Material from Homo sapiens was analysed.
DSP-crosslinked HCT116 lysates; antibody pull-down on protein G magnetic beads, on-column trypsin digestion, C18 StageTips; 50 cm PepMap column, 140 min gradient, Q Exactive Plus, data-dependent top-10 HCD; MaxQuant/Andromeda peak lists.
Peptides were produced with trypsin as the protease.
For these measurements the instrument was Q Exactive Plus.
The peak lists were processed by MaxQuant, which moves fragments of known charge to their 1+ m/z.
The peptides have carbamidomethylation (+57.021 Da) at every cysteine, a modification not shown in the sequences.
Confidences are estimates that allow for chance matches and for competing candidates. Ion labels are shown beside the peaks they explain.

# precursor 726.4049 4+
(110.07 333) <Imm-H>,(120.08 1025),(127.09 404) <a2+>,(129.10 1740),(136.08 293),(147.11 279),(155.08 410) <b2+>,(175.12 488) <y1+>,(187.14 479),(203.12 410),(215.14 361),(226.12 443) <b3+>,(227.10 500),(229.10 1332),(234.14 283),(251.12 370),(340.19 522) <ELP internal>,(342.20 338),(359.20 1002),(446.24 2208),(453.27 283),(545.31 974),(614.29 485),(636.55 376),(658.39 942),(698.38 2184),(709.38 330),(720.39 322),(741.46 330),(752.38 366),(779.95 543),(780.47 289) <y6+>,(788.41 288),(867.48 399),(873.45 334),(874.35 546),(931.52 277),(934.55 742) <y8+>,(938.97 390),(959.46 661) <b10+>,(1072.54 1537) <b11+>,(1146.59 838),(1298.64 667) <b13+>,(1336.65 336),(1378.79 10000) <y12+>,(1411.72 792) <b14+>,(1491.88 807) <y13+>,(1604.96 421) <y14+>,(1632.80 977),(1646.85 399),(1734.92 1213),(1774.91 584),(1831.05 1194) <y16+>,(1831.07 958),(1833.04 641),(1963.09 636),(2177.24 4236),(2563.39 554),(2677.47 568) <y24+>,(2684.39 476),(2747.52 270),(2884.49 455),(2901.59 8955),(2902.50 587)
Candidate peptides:
1. GPALAEHPGELPELLPPIHPGLLHLER [90%]
Monoisotopic mass: 2901.5865 Da | Precursor mass error: +1.4 ppm | Share of listed intensity explained: 33% | Bond coverage: 10 of 26 | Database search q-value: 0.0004 | Neutral mass: 2901.590 Da